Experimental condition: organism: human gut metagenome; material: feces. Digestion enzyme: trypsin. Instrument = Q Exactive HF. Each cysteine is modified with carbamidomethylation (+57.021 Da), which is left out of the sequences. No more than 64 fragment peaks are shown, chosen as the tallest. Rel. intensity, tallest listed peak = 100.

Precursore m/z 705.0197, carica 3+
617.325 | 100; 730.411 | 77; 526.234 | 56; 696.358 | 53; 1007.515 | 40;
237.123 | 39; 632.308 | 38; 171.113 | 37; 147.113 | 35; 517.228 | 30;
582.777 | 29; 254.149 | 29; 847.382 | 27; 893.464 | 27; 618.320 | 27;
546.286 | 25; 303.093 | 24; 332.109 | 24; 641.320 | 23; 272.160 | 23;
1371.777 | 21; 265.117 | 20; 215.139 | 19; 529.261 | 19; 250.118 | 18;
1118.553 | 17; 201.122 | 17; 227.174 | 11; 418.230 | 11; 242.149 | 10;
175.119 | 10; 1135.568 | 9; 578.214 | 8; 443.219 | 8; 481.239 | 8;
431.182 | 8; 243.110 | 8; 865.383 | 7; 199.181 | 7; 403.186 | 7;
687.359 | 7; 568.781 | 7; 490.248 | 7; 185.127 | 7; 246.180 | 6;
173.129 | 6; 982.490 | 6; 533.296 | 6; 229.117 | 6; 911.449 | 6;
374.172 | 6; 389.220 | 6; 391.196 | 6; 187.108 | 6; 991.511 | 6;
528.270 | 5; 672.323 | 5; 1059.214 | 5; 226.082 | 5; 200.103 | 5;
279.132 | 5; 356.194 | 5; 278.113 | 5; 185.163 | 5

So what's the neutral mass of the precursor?
By the relation M = (m/z − 1.00728) × 3, M is 2112.037 Da.

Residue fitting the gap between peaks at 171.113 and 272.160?
For a gap of 101.047, the match is threonine (T), with residue mass 101.048.

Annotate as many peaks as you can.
{"y1+": 147.113, "b2+": 171.113, "internal-LA": 185.127, "internal-AQ": 200.103, "internal-LT": 215.139, "internal-TY-CO": 237.123, "internal-LQ": 242.149, "internal-QN": 243.110, "y2+": 246.180, "internal-NY-CO": 250.118, "b3-H2O+": 254.149, "internal-TY": 265.117, "b3+": 272.160, "internal-NY": 278.113, "internal-TDD": 332.109, "internal-LQN": 356.194, "internal-NYL": 391.196, "y4+": 418.230, "internal-TDDV": 431.182, "internal-DDVL": 443.219, "y5-H2O+": 528.270, "y5-NH3+": 529.261, "y5+": 546.286, "y6+": 617.325, "y6+ isotope": 618.320, "y7+": 730.411, "b8-H2O+": 847.382, "b8+": 865.383, "y8+": 893.464, "y9+": 1007.515, "y10-NH3+": 1118.553, "y10+": 1135.568}

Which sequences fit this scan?
GLTYTDDVLQNYLAQDGVK
Confidence in the match: 0.99